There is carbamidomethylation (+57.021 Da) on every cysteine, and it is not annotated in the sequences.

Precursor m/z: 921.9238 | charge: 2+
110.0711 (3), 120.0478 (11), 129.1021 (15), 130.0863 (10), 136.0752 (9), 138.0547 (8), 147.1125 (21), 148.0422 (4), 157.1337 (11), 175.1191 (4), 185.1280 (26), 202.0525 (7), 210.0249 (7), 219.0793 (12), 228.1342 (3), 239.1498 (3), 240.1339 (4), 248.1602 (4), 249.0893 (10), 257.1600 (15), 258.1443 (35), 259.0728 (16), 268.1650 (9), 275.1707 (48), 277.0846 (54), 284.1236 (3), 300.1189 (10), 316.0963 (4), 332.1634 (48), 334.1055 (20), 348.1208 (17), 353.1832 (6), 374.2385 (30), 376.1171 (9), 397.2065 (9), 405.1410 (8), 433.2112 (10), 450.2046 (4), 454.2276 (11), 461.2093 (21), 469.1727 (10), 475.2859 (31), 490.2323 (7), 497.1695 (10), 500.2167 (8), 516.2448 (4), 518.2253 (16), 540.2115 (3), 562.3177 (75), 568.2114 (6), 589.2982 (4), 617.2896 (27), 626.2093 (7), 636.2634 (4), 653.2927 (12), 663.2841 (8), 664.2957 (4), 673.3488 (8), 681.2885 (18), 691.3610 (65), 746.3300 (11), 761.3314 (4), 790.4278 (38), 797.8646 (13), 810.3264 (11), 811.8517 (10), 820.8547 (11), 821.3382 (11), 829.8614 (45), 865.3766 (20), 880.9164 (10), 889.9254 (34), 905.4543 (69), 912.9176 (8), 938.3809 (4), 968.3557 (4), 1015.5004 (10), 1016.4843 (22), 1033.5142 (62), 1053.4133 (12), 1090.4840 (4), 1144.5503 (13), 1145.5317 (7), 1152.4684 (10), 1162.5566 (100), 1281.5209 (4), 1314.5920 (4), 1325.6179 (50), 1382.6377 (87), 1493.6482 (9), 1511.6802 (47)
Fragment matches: {"y1": 147.1125, "y2": 275.1707, "y3": 374.2385, "y4": 475.2859, "y5": 562.3177, "y6": 691.3610, "y7": 790.4278, "y8": 905.4543, "y9": 1033.5142, "y10": 1162.5566, "y11": 1325.6179, "y12": 1382.6377, "y13": 1511.6802, "y14²⁺": 829.8614, "y15²⁺": 865.3766, "b2": 185.1280, "b3": 332.1634, "b4": 461.2093, "b5": 518.2253, "b6": 681.2885, "b7": 810.3264, "b8": 938.3809, "b9": 1053.4133, "b11": 1281.5209, "y1-H2O": 129.1021, "y1-NH3": 130.0863, "y2-H2O": 257.1600, "y2-NH3": 258.1443, "y6-H2O": 673.3488, "y9-H2O": 1015.5004, "y9-NH3": 1016.4843, "y10-H2O": 1144.5503, "y10-NH3": 1145.5317, "y14-CH4SO²⁺": 797.8646, "y14-H2O²⁺": 820.8547, "b3-CH4SO": 268.1650, "b4-CH4SO": 397.2065, "b5-CH4SO": 454.2276, "b5-H2O": 500.2167, "b6-CH4SO": 617.2896, "b6-H2O": 663.2841, "b7-CH4SO": 746.3300, "a2": 157.1337, "a4": 433.2112, "a5": 490.2323, "a6": 653.2927, "precursor-CH4SO²⁺": 889.9254, "precursor-H2O²⁺": 912.9176, "internal AM[Oxidation]": 219.0793, "internal VQ": 228.1342, "internal M[Oxidation]E-CO": 249.0893, "internal M[Oxidation]E-H2O": 259.0728, "internal M[Oxidation]E": 277.0846, "internal M[Oxidation]EG-H2O": 316.0963, "internal M[Oxidation]EG": 334.1055, "internal AM[Oxidation]E": 348.1208, "internal AM[Oxidation]EG": 405.1410, "internal M[Oxidation]EGY": 497.1695, "immonium Y": 136.0752}
Best candidate: LAM[Oxidation]EGYEQDVESTVQK (0.99)
PTMs: oxidation on M3 | Molecular formula: C77H123N19O31S | Theoretical neutral mass: 1841.8353 Da | Error: -1.2 ppm | Matched intensity: 88% | Bonds covered: 15 of 15 | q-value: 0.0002 | Observed mass: 1841.833 Da | Order not fixed by the main ion series: none

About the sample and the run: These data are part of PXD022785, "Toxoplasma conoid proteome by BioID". Species sampled: Toxoplasma gondii RH. Recorded for this sample: strain: RH Δku80 TATi; material: tachyzoites; treatment: biotin; dose: 150 µM; time: 24 h; medium: ED1 medium in human foreskin fibroblasts; extract: streptavidin pulldown. Proteolytic enzyme: trypsin. MS/MS acquired on Q Exactive.